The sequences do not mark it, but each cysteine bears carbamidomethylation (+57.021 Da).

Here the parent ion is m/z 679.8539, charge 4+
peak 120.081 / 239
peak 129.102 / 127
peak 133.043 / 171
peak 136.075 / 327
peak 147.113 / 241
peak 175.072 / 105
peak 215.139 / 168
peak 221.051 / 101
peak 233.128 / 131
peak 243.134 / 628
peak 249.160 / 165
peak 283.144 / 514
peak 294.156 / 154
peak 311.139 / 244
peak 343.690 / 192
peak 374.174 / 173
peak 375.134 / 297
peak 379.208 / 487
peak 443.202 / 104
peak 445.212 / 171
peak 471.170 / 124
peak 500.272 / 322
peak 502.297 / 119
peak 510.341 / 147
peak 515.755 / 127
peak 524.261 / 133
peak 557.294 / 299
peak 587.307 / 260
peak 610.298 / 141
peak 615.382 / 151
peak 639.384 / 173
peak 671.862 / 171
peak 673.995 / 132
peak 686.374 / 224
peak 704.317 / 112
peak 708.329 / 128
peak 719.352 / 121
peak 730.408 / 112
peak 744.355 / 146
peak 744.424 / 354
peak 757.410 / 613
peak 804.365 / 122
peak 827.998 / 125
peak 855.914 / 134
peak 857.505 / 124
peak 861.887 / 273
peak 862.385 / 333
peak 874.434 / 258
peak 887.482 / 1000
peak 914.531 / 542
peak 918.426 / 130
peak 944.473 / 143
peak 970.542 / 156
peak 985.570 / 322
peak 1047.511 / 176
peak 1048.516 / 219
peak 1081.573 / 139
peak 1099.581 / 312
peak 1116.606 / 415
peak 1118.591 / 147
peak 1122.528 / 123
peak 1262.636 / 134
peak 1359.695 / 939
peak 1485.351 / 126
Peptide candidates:
1. LHHAQVAIENMLPYESMLEHILK (prob. 0.99)
Formula: C122H194N32O34S2
Monoisotopic mass: 2715.3877 Da
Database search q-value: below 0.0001
Source protein: ATP synthase gamma chain (atpG, A0A2D3NBW6)
Protein positions: 32-54
Protein's organism: Prevotella intermedia
Neutral mass: 2715.386 Da
Order taken from the database: L1-Q5, I8-E9, M11-L12, S16-L18, H20-L22
Explained peaks: 129.102 (y1-H2O) | 136.075 (imm. Y) | 147.113 (y1) | 294.156 (b5²⁺) | 343.690 (b6²⁺) | 374.174 (int. MLE) | 375.134 (int. ENM) | 379.208 (b7²⁺) | 500.272 (b9²⁺) | 510.341 (y4) | 557.294 (b10²⁺) | 587.307 (b5) | 639.384 (y5) | 686.374 (b6) | 757.410 (b7) | 970.542 (y8) | 1081.573 (y9-H2O) | 1099.581 (y9) | 1262.636 (y10) | 1359.695 (y11)

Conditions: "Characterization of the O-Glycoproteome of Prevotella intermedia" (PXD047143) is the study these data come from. Species of origin: Prevotella intermedia ATCC 25611 = DSM 20706. The sample: strain: ATCC 25611. Proteins were proteolysed with trypsin. MS instrument: Orbitrap Fusion Lumos.